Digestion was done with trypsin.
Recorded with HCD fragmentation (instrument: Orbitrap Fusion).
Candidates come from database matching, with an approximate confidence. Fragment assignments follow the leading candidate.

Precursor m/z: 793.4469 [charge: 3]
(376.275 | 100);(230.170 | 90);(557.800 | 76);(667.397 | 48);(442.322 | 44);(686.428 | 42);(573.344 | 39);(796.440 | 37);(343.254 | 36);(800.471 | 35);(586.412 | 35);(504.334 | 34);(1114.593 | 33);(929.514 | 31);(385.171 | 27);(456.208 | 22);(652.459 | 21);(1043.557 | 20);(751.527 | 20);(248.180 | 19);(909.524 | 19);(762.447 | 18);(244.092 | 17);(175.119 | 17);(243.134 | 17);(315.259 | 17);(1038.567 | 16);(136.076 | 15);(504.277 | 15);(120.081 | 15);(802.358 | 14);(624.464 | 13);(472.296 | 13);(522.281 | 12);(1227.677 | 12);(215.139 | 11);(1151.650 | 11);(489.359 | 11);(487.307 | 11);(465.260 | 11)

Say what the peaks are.
- 376.28: y1
- 504.33: y2
- 667.40: y3
- 796.44: y4
- 909.52: y5
- 1038.57: y6
- 1151.65: y7
- 472.30: b2
- 573.34: b3
- 686.43: b4
- 800.47: b5
- 929.51: b6
- 1043.56: b7
- 1114.59: b8
- 1227.68: b9
- 487.31: y2-NH3
- 215.14: LT internal
- 243.13: LE internal
- 244.09: NE internal
- 136.08: imm. Y
- 230.17: intact tag

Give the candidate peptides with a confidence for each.
  (+229.16)-ELTINENALLEIEYQK(+229.16) (very likely, 95%)

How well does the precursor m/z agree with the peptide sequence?
The calculated value is m/z 793.4455, and the resulting error is +1.8 ppm.